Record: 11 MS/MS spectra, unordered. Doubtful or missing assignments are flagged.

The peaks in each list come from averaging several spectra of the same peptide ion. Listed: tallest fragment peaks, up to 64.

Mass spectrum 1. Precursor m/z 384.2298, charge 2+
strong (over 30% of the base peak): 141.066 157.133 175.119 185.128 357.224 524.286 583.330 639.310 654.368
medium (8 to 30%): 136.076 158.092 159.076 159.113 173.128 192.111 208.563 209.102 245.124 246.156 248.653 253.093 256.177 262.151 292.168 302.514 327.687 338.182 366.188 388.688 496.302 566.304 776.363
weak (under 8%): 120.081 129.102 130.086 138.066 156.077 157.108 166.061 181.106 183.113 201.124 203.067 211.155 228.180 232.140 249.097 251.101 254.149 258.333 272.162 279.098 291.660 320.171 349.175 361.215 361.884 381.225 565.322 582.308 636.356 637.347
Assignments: internal AS-H2O at 141.066 | y1-H2O at 157.108 | a2 at 157.133 | y1-NH3 at 158.092 | internal AS at 159.076 | internal SL-CO at 173.128 | y1 at 175.119 | internal HA-CO at 181.106 | internal SL-H2O at 183.113 | b2 at 185.128 | internal SL at 201.124 | internal HA at 209.102 | y2 at 246.156 | y4 2+ at 248.653 | b3-H2O at 254.149 | b3 at 272.162 | y5 2+ at 292.168 | internal SLH-H2O at 320.171 | y6 2+ at 327.687 | internal SLH at 338.182 | y3-NH3 at 366.188 | y4 at 496.302 | y5-H2O at 565.322 | y5-NH3 at 566.304 | y5 at 583.330 | y6-H2O at 636.356 | y6-NH3 at 637.347 | y6 at 654.368
Top hit: LASLHAR
Confidence in the match: confident, 98%
Formula: C33H58N12O9
Species: Escherichia coli

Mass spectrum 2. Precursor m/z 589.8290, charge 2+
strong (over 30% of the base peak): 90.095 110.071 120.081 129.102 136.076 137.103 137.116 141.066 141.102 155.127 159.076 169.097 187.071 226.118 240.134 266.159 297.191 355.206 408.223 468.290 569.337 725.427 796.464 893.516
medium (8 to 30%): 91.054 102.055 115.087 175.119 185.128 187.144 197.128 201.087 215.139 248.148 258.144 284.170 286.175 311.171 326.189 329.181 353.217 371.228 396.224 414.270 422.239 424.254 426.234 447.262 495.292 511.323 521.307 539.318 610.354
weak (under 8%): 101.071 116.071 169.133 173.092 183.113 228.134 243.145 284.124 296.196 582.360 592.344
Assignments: immonium E at 102.055 | y1-H2O at 137.116 | y1 at 155.127 | a2 at 159.076 | b2 at 187.071 | internal PAG at 226.118 | internal AGV at 228.134 | a3 at 258.144 | y2-H2O at 266.159 | y2 at 284.170 | internal TLA at 286.175 | y6-NH3 2+ at 326.189 | internal AGVT at 329.181 | y3 at 355.206 | internal GVTL at 371.228 | internal PAGVT at 426.234 | y9 2+ at 447.262 | y4 at 468.290 | internal PAGVTL at 539.318 | y5 at 569.337 | y7 at 725.427 | y8 at 796.464 | y9 at 893.516
Top hit: ADVPAGVTLAEK[Label:13C(6)15N(2)]
Confidence in the match: confident, 99%
Formula: C45[13C]6H87N11[15N]2O18
Species: Escherichia coli

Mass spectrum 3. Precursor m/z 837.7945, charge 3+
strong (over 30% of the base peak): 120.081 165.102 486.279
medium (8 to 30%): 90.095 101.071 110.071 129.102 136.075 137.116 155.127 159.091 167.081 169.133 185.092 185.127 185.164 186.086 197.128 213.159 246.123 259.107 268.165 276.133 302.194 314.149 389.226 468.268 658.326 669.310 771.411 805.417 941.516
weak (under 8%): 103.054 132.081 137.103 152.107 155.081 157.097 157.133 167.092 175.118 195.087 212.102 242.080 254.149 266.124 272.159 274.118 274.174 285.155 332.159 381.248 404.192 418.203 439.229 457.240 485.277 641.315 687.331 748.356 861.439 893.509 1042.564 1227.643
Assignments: immonium Q at 101.071 | immonium H at 110.071 | immonium F at 120.081 | internal VG-CO at 129.102 | y1-H2O at 137.116 | y1 at 155.127 | internal VG at 157.097 | internal AL-CO at 157.133 | internal PS-H2O at 167.081 | internal GH-CO at 167.092 | internal PV-CO at 169.133 | internal PS at 185.092 | internal AL at 185.127 | internal LV-CO at 185.164 | internal GGA at 186.086 | internal GH at 195.087 | internal PV at 197.128 | internal LV at 213.159 | internal TGL-H2O at 254.149 | b2-NH3 at 259.107 | internal AGH at 266.124 | internal PVA at 268.165 | internal TGL at 272.159 | internal HK[Label:13C(6)15N(2)] at 274.174 | b2 at 276.133 | internal VGGA at 285.155 | y2 at 302.194 | internal PSF-H2O at 314.149 | internal PSF at 332.159 | internal PVAL at 381.248 | y3 at 389.226 | b3 at 404.192 | y4-H2O at 468.268 | y4 at 486.279 | a6 at 641.315 | y6 at 658.326 | b6 at 669.310 | y7 at 771.411 | b7 at 805.417 | y9 at 941.516 | y10 at 1042.564 | y13 at 1227.643
Top hit: FQQAGHK[Label:13C(6)15N(2)]PVALVGGATGLIGDPSFK[Label:13C(6)15N(2)]
Confidence in the match: confident, 99%
Formula: C102[13C]12H179N27[15N]4O32
Species: Escherichia coli

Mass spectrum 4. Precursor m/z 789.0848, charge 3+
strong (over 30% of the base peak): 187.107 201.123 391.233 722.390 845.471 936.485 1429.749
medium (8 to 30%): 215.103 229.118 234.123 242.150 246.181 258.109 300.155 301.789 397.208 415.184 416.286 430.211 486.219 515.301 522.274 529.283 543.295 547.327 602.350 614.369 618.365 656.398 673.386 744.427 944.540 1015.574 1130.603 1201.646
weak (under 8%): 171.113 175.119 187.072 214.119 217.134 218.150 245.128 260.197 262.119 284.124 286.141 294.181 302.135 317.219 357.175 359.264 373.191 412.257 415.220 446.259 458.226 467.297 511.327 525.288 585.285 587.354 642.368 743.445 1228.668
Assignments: y2-NH3 at 201.123 | y2 at 218.150 | internal ADA at 258.109 | internal DAV at 286.141 | internal DIA at 300.155 | y3 at 317.219 | internal ADAV at 357.175 | internal DIAD at 415.184 | y4 at 446.259 | y6 at 602.350 | y7 at 673.386 | y8 at 744.427 | y9 at 845.471 | b8 at 936.485 | y10 at 944.540 | y11 at 1015.574 | y12 at 1130.603 | y13 at 1201.646 | y15 at 1429.749
Top hit: [Benzoyl]-LFGSIGTRDIADAVTAAGVEVAK
Confidence in the match: confident, 99%
Formula: C106H169N27O34
Species: Escherichia coli

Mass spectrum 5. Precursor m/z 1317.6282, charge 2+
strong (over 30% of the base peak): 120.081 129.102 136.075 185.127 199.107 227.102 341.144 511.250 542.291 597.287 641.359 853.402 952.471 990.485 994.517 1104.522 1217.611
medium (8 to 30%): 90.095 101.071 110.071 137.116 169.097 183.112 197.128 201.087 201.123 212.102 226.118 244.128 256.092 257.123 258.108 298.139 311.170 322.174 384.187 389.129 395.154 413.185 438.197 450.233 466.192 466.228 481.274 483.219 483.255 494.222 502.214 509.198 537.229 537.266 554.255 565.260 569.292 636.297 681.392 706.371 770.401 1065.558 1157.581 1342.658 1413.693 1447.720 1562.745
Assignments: immonium Y at 136.075 | y1 at 185.127 | internal GSV-H2O at 226.118 | internal GSV at 244.128 | internal ANA at 257.123 | internal APE at 298.139 | internal PEN at 341.144 | b5-NH3 at 466.192 | b5 at 483.219 | internal YDMV at 509.198 | internal PENAV at 511.250 | b6-NH3 at 537.229 | y6 at 542.291 | b6 at 554.255 | b7-NH3 at 636.297 | y7 at 641.359 | y8 at 770.401 | y10 at 990.485 | y11 at 1104.522 | y12 at 1217.611 | y14 at 1447.720 | y15 at 1562.745
Top hit: AAPENAVANAYDMVINGYEVGGGSVR[Label:13C(6)15N(4)]
Confidence in the match: fairly confident, 90%
Formula: C106[13C]6H174N28[15N]4O39S
Species: Escherichia coli

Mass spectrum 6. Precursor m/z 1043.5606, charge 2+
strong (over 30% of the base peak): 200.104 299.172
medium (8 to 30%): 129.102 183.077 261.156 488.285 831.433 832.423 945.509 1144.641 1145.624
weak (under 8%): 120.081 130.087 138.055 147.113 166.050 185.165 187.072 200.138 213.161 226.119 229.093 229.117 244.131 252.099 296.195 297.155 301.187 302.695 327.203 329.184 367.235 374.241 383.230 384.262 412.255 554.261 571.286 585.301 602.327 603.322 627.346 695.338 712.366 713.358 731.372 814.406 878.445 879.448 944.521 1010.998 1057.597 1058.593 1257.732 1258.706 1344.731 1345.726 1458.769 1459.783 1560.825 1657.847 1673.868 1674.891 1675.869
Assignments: y1-H2O at 129.102 | y1-NH3 at 130.087 | y1 at 147.113 | b2-NH3 at 183.077 | internal VI-CO at 185.165 | b2 at 200.104 | internal VI at 213.161 | internal NN at 229.093 | y2-NH3 at 244.131 | y2 at 261.156 | b3 at 299.172 | internal VIN at 327.203 | internal INT at 329.184 | y3 at 374.241 | a4 at 384.262 | b4 at 412.255 | y4 at 488.285 | y5-NH3 at 585.301 | y5 at 602.327 | b6 at 627.346 | y6 at 731.372 | y7-H2O at 814.406 | y7 at 832.423 | y8 at 945.509 | y9 at 1058.593 | y10 at 1145.624 | y11 at 1258.706 | y12 at 1345.726 | y13 at 1459.783 | y14 at 1560.825 | y15-NH3 at 1657.847 | y15 at 1674.891 | y15 13C at 1675.869
Top hit: AQVINTNSLSLITQ[Deamidated]NNINK
Confidence in the match: leaning, 75%
Also possible: AQVINTNSLSLITQN[Deamidated]NINK - doubtful, 25%
The site of the modification is ambiguous.
Species: Escherichia coli

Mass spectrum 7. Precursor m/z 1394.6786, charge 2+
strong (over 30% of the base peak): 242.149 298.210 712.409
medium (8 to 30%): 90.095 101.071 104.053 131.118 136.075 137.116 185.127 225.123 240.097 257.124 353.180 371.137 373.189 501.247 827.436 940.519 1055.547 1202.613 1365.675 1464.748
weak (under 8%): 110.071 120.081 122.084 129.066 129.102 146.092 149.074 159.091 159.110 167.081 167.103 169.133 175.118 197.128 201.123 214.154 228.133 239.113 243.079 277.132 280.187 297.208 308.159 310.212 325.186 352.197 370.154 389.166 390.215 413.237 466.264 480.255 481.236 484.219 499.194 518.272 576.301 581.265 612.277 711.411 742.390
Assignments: immonium Q at 101.071 | immonium M at 104.053 | immonium F at 120.081 | immonium Y at 136.075 | y1 at 175.118 | a2 at 214.154 | b2-NH3 at 225.123 | b2 at 242.149 | b3 at 373.189 | b4-NH3 at 484.219 | b4 at 501.247 | b5-NH3 at 612.277 | b6 at 742.390
Top hit: LQMQQLQQNN[Deamidated]IVYF[Deamidated]DLDK[Deamidated]YDIR
Confidence in the match: doubtful, 15%
Also possible: LQMQQLQQNNIVYF[Deamidated]DLDK[Deamidated]YDIR[Deamidated] - doubtful, 15%; LQMQQLQQN[Deamidated]NIVYF[Deamidated]DLDK[Deamidated]YDIR - doubtful, 15%; LQMQQLQ[Deamidated]QNNIVYF[Deamidated]DLDK[Deamidated]YDIR - doubtful, 10%; anything else - tentative, 45%
The site of the modification is ambiguous.

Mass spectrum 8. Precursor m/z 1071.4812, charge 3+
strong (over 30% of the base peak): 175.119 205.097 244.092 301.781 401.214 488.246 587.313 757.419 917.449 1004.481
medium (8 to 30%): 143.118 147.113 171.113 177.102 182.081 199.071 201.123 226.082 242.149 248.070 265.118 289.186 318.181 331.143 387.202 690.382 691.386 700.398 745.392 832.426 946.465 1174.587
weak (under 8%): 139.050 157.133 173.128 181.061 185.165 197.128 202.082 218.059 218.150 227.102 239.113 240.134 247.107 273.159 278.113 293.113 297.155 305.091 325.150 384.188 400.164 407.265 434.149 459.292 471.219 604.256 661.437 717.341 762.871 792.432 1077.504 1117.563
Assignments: internal GL-CO at 143.118 | internal GL at 171.113 | internal LS-CO at 173.128 | y1 at 175.119 | internal FG-CO at 177.102 | internal LS at 201.123 | internal FG at 205.097 | internal C[Carbamidomethyl]G at 218.059 | internal PE at 227.102 | internal SC[Carbamidomethyl] at 248.070 | internal SC[Carbamidomethyl]G at 305.091 | internal FGL at 318.181 | internal C[Carbamidomethyl]GL at 331.143 | y3-NH3 at 384.188 | y3 at 401.214 | y4-NH3 at 471.219 | y4 at 488.246 | y5 at 587.313 | y6 at 700.398 | y7 at 757.419 | y8 at 917.449 | y9 at 1004.481 | y10 at 1117.563 | y11 at 1174.587
Top hit: YDNFDEAIRMANNT[Phospho]RFGLSC[Carbamidomethyl]GLVSPER
Confidence in the match: fairly confident, 90%
Formula: C133H207N40O47PS2

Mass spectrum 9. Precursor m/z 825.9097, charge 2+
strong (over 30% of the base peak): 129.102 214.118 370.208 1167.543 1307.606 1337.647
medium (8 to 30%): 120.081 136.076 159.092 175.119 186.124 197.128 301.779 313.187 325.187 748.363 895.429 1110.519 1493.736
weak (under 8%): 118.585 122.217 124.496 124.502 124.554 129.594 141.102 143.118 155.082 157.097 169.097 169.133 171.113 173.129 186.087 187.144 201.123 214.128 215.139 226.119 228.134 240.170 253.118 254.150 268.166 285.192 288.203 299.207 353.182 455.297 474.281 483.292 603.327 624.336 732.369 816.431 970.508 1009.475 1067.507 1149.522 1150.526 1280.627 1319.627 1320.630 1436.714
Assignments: immonium Y at 136.076 | immonium W at 159.092 | y1 at 175.119 | internal GVG at 214.118 | internal GLG at 228.134 | y2 at 288.203 | b4-H2O at 353.182 | y3 at 474.281 | y4 at 603.327 | b7-H2O at 624.336 | y5 at 732.369 | y6 at 895.429 | y7 at 1009.475 | y8 at 1110.519 | y9-H2O at 1149.522 | y9-NH3 at 1150.526 | y9 at 1167.543 | y10 at 1280.627 | y11-H2O at 1319.627 | y11-NH3 at 1320.630 | y11 at 1337.647 | y12 at 1436.714 | y13 at 1493.736
Top hit: [Carboxymethyl]-VGVGLGTNYEEWLR
Confidence in the match: confident, 99%
Formula: C74H111N19O24
Species: Escherichia coli

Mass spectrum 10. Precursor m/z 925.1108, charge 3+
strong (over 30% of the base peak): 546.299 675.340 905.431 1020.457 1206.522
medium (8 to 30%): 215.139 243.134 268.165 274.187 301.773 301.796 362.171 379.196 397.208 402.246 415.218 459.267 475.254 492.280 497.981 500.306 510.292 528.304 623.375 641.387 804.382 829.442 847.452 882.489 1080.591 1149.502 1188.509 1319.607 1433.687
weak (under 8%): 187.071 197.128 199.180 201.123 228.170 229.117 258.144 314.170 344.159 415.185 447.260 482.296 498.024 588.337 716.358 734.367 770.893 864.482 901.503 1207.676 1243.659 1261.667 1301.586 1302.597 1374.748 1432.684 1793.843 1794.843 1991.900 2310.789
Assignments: internal GE at 187.071 | a2 at 215.139 | b2 at 243.134 | y2 at 274.187 | b3 at 314.170 | internal PTY-H2O at 344.159 | internal PTY at 362.171 | b4-H2O at 397.208 | y3 at 402.246 | internal LGED at 415.185 | b4 at 415.218 | internal YLLG at 447.260 | y4 at 459.267 | internal PTYL at 475.254 | a5 at 500.306 | b5-H2O at 510.292 | b5 at 528.304 | y5 at 546.299 | internal PTYLL at 588.337 | b6-H2O at 623.375 | b6 at 641.387 | y6 at 675.340 | y7 at 804.382 | b9-H3PO4 at 882.489 | y8 at 905.431 | y9 at 1020.457 | b11-H3PO4 at 1080.591 | y10 at 1149.502 | y11-H2O at 1188.509 | y11 at 1206.522 | b12-H3PO4 at 1243.659 | y12-H2O at 1301.586 | y12-H2O 13C at 1302.597 | y12 at 1319.607 | y13 at 1432.684 | y13 13C at 1433.687 | y16 at 1793.843 | y16 13C at 1794.843
Top hit: ELATLIGTT[Phospho]PTYLLGEDTEESGQVR
Confidence in the match: leaning, 70%
Also possible: ELATLIGT[Phospho]TPTYLLGEDTEESGQVR - doubtful, 25%
The site of the modification is ambiguous.

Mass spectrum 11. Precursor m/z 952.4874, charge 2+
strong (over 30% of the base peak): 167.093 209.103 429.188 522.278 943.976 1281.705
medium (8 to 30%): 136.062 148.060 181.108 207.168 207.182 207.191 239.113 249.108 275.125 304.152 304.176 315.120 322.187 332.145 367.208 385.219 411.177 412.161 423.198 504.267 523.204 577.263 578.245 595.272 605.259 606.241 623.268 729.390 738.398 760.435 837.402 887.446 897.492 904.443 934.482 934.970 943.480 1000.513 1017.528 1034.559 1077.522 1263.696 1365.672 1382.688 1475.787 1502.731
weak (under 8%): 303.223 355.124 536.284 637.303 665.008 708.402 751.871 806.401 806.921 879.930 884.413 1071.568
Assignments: internal HT at 239.113 | internal HH at 275.125 | internal HH[Carbamidomethyl]-CO at 304.152 | internal AIH at 322.187 | internal HH[Carbamidomethyl] at 332.145 | y3-H2O at 367.208 | y3 at 385.219 | b3-H2O at 411.177 | b3-NH3 at 412.161 | b3 at 429.188 | y4-H2O at 504.267 | y4 at 522.278 | y9 2+ at 536.284 | a4 at 595.272 | b4-H2O at 605.259 | b4-NH3 at 606.241 | b4 at 623.268 | y5 at 637.303 | y12-H2O 2+ at 729.390 | y12 2+ at 738.398 | b12-NH3 2+ at 751.871 | y13 2+ at 806.921 | y7 at 887.446 | b7 at 904.443 | parent-H2O 2+ at 943.480 | parent-NH3 2+ at 943.976 | b8 at 1017.528 | y9 at 1071.568 | y11-H2O at 1263.696 | y11 at 1281.705 | b11-NH3 at 1365.672 | b11 at 1382.688 | y12 at 1475.787 | b12-NH3 at 1502.731
Top hit: QYHH[Carbamidomethyl]PLAIHLDHHTK
Confidence in the match: confident, 99%
Formula: C86H126N28O22
Species: Escherichia coli

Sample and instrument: Sample organism: Escherichia coli. Fragmentation method: HCD.